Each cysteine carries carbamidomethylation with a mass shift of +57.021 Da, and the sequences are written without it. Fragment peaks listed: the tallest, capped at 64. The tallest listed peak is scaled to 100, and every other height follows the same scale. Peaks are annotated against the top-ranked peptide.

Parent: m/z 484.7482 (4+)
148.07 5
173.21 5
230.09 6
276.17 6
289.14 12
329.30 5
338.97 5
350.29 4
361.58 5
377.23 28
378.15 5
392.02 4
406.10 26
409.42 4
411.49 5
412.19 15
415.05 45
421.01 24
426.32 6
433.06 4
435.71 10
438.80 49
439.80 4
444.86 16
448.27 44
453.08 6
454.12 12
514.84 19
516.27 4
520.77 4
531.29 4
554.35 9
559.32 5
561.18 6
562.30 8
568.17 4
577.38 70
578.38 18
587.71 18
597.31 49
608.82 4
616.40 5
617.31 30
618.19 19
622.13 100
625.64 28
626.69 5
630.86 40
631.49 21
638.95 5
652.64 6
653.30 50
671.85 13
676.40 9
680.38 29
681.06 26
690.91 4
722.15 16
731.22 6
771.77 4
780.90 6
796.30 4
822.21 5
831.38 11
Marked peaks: 148.07 y1 +E; 276.17 y2 +K; 377.23 y3 +T; 577.38 y5 +TV; 289.14 y5++; 676.40 y6 +V; 562.30 b5; 435.71 b8++ +HLG; 587.71 b11++ +SCG; 630.86 b12++ +S; 421.01 b12+++; 680.38 b13++ +V; 454.12 b13+++; 831.38 b16++ +TVT; 597.31 b17+++ +K; 378.15 y3 isotope; 578.38 y5 isotope
Match: KAQPHHLGSCGSVTVTKE
Confidence in the match: firm, 99%
Mods: only the fixed ones
Chemical formula: C81H134N26O27S
Precursor mass error: +0.2 ppm
Share of listed intensity explained: 35%
Protein match: Heat shock protein 60, mitochondrial (hsp60, Q09864)
Protein positions: 342-359
Organism: Schizosaccharomyces pombe
Measured neutral mass: 1934.964 Da

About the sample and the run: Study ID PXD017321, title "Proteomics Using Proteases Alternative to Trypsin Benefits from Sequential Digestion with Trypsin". The sample comes from Schizosaccharomyces pombe OY26. Sample conditions: strain: oy26; material: whole cell lysate; extract: in-gel digest with GluC. Protease: Glu-C. Instrument = LTQ Orbitrap Elite; fragmentation = CID. Fragments were measured at unit resolution, so match them within 0.5 m/z.